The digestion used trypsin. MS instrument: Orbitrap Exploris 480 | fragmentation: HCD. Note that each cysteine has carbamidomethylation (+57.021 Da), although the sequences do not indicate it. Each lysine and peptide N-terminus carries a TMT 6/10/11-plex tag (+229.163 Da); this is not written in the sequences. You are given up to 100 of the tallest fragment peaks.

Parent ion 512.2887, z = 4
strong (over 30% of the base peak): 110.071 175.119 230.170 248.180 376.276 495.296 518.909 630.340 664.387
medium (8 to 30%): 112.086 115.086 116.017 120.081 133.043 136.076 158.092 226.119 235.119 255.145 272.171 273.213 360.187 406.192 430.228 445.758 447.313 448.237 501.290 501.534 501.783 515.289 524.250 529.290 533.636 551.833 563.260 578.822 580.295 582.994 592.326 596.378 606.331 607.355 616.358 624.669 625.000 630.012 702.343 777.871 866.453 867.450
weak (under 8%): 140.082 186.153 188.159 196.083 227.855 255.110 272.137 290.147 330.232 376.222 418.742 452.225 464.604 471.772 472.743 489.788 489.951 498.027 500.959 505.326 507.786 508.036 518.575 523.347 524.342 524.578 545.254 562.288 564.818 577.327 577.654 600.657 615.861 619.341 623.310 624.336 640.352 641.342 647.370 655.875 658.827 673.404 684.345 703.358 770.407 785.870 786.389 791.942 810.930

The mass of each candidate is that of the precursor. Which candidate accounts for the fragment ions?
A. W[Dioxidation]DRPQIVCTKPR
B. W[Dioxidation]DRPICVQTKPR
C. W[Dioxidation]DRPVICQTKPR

Chosen: A (W[Dioxidation]DRPQIVCTKPR).

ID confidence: very likely
Peak annotations:
175.119,y1 +R
272.171,y2 +P
445.758,y5(2+) +CTK
495.296,y6(2+) +V
551.833,y7(2+) +I
615.861,y8(2+) +Q
664.387,y9(2+) +P
533.636,y11(3+) +DR
448.237,b1 +W[Dioxidation]
563.260,b2 +D
360.187,b3(2+) +R
472.743,b5(2+) +PQ
529.290,b6(2+) +I
578.822,b7(2+) +V
658.827,b8(2+) +C
592.326,b10(3+) +TK
624.669,b11(3+) +P
158.092,y1-NH3
255.145,y2-NH3
607.355,y8-NH3(2+)
655.875,y9-NH3(2+)
545.254,b2-H2O
702.343,b3-NH3
507.786,prec-H2O(4+)
508.036,prec-NH3(4+)
619.341,int CTK
112.086,R-NH3 immonium
133.043,C(cam) immonium
230.170,intact tag
616.358,y8(2+) iso1
625.000,b11(3+) iso1